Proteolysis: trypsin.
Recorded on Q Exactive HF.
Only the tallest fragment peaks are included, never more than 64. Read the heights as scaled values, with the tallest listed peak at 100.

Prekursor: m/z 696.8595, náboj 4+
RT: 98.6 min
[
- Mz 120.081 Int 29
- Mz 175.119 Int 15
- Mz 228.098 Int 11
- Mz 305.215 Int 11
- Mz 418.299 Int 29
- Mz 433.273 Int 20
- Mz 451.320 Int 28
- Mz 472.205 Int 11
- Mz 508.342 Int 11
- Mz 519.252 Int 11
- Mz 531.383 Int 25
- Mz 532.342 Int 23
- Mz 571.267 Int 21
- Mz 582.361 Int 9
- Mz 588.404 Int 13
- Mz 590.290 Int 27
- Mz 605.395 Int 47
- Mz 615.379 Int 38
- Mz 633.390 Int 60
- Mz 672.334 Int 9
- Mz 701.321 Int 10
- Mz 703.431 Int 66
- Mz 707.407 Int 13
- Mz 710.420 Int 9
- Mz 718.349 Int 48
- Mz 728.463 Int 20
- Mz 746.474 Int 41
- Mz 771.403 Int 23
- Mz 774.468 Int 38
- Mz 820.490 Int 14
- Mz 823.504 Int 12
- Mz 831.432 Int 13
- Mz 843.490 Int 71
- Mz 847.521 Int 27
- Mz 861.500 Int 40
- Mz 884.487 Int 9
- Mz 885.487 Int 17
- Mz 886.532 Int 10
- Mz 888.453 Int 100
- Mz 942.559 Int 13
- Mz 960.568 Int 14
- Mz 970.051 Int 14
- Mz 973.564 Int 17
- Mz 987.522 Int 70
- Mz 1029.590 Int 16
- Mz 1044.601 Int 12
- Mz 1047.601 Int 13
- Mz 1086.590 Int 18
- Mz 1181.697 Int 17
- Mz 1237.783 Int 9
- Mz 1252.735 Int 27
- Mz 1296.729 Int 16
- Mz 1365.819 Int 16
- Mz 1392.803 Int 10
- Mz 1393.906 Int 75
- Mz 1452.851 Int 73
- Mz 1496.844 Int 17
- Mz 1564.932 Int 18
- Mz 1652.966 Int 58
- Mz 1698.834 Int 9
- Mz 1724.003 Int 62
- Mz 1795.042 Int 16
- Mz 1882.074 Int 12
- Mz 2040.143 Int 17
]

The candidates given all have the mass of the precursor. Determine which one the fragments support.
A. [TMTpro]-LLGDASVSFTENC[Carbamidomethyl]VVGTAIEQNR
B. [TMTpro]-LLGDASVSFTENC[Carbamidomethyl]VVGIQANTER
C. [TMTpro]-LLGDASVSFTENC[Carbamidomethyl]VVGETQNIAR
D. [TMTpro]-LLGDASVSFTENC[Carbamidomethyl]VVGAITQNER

[TMTpro]-LLGDASVSFTENC[Carbamidomethyl]VVGIQANTER, labeled B.

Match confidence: confident
Ions assigned:
- 888.453: y8
- 843.490: b6-18
- 987.522: y9
- 703.431: b4
- 718.349: y6
- 746.474: a5
- 861.500: b6
- 774.468: b5
- 418.299: b1
- 120.081: immonium F
- 590.290: y5
- 531.383: b2
- 1086.590: y10
- 1029.590: b8-18
- 175.119: y1
- 960.568: b7
- 588.404: b3
- 1047.601: b8
- 831.432: y7
- 942.559: b7-18
- 519.252: y4
- 305.215: intact tag
- 701.321: y6-17
- 1698.834: b13